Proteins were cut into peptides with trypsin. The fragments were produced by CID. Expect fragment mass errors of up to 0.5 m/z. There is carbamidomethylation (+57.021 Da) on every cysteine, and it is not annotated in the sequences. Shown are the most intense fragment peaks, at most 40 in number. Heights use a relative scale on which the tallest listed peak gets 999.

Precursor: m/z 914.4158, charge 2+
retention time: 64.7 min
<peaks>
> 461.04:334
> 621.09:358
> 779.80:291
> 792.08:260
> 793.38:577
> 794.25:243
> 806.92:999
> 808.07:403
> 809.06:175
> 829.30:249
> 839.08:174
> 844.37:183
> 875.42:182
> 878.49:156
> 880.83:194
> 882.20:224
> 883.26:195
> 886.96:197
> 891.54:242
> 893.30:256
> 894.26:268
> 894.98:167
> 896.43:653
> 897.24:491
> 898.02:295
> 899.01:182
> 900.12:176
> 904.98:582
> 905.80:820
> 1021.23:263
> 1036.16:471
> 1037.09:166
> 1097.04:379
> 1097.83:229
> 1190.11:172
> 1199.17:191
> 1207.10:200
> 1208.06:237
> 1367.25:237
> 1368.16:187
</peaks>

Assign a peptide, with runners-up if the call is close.
1) AVVLDMYTQWCGPCK [secure]

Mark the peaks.
461.04 y4, 621.09 y5, 779.80 y12(2+), 792.08 b7, 806.92 y6, 808.07 y6 iso1, 829.30 y13(2+), 893.30 b8, 904.98 precursor-H2O(2+), 1021.23 b9, 1036.16 y8, 1037.09 y8 iso1, 1199.17 y9, 1207.10 b10, 1367.25 b11, 1368.16 b11 iso1

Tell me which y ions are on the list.
y4, y5, y6, y8, y9, y12 and y13.

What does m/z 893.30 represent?
m/z 893.30 is labelled b8, which refers to the first 8 residues (AVVLDMYT), charge 1+.